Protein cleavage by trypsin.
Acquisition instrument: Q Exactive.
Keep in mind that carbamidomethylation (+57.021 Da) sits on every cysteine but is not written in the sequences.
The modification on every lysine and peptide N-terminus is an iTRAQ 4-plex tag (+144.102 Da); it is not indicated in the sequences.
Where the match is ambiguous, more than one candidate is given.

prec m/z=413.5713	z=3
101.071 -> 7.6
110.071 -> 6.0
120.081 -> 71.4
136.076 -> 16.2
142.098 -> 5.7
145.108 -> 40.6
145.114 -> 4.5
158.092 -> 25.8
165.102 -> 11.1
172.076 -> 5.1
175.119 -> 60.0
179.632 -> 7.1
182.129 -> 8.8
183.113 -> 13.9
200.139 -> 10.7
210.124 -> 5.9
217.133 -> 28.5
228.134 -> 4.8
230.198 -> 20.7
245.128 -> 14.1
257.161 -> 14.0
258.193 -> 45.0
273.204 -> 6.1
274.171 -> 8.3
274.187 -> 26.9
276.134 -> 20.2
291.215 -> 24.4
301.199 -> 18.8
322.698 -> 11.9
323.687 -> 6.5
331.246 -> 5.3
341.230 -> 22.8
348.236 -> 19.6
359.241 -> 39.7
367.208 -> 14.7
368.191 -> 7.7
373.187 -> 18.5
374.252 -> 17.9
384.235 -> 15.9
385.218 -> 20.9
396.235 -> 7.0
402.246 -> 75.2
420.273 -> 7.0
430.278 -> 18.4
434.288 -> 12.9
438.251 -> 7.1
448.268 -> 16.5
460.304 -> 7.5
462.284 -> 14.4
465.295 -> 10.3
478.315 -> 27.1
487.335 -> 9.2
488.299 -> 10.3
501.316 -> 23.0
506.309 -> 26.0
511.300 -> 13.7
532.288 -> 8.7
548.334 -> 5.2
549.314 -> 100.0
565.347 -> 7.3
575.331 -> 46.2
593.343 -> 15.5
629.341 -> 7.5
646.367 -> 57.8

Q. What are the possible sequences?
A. LTFSPFQVR
Posterior probability: 99%
Other candidates: none found

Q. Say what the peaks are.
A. 101.071 Q immonium | 120.081 F immonium | 145.108 cleaved tag | 158.092 y1-NH3 | 175.119 y1 | 200.139 internal QV-CO | 217.133 internal PF-CO | 228.134 internal QV | 230.198 a1 | 245.128 internal PF | 257.161 y2-NH3 | 258.193 b1 | 274.187 y2 | 276.134 internal FQ | 323.687 y5 2+ | 331.246 a2 | 341.230 b2-H2O | 359.241 b2 | 373.187 internal PFQ | 384.235 y3-H2O | 385.218 y3-NH3 | 402.246 y3 | 478.315 a3 | 488.299 b3-H2O | 506.309 b3 | 532.288 y4-NH3 | 549.314 y4 | 565.347 a4 | 575.331 b4-H2O | 593.343 b4 | 629.341 y5-NH3 | 646.367 y5

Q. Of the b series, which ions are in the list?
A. b1, b2, b3 and b4.

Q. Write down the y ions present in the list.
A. y1, y2, y3, y4 and y5.